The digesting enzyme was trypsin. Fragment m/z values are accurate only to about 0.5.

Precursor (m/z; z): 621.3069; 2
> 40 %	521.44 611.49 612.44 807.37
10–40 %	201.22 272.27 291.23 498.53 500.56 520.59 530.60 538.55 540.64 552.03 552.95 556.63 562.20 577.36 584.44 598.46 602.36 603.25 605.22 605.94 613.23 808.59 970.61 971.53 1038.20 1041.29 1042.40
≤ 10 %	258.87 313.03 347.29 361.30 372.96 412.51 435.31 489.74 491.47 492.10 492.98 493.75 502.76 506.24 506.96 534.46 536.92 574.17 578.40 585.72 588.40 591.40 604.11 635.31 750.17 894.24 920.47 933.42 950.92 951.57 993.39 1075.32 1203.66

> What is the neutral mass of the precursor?
With 1.00728 as the proton mass, (m/z − 1.00728) × 2 = 1240.599 Da.

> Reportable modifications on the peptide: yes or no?
No, nothing to report.

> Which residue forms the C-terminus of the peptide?
K = lysine.

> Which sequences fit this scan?
SLAYGDGSTVSGK
Probability: 0.99

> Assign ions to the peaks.
y3 (291.23), y5 (491.47), y7 (635.31), y9 (807.37), y10 (970.61), y11 (1041.29), y11(2+) (521.44), b2 (201.22), b3 (272.27), b4 (435.31), b10 (951.57), b10-H2O (933.42), y11 iso1 (1042.40)

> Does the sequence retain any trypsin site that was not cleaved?
No, none.

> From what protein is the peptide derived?
Peptidase A1 domain-containing protein (M408DRAFT_177621, A0A0C2WKB8), residues 160 to 172.